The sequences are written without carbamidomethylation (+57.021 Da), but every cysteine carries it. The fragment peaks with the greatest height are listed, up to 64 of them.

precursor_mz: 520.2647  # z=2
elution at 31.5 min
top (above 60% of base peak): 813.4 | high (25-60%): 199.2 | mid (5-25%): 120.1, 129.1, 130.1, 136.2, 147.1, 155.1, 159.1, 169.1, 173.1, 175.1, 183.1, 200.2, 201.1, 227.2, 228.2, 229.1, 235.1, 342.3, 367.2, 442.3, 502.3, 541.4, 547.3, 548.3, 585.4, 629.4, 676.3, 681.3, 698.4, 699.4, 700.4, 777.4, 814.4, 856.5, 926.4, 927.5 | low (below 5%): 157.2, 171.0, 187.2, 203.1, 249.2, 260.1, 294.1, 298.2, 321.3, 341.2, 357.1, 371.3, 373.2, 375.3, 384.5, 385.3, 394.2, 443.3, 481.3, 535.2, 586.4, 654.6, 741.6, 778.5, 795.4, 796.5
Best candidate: LIDLSCYR [0.99]
Modifications: only the fixed ones; Theoretical neutral mass: 1038.5168 Da; Explained intensity: 46%; Bonds covered: 5 of 7; Protein match: Small ribosomal subunit protein uS13 (rpsM, P57569); Position in protein: 80-87
Fragment assignments: [(175.1, "y1 +R"), (585.4, "y4 +SCY"), (698.4, "y5 +L"), (813.4, "y6 +D"), (926.4, "y7 +I"), (227.2, "b2 +LI"), (342.3, "b3 +D"), (157.2, "y1-H2O"), (321.3, "y2-NH3"), (681.3, "y5-NH3"), (795.4, "y6-H2O"), (199.2, "a2"), (136.2, "Imm-Y"), (586.4, "y4+i"), (699.4, "y5+i"), (814.4, "y6+i")]

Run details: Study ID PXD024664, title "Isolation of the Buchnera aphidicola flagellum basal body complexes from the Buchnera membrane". Sample source (organism): Buchnera aphidicola str. APS (Acyrthosiphon pisum). Conditions of this sample: strain: APS (symbiont of Acyrthosiphon pisum); material: Buchnera cells isolated from pea aphids; host: Acyrthosiphon pisum line LSR1, 4th instar. Digestion of the proteins employed trypsin. Mass spectrometer used: Orbitrap Fusion. Fragments were measured at unit resolution, so match them within 0.5 m/z.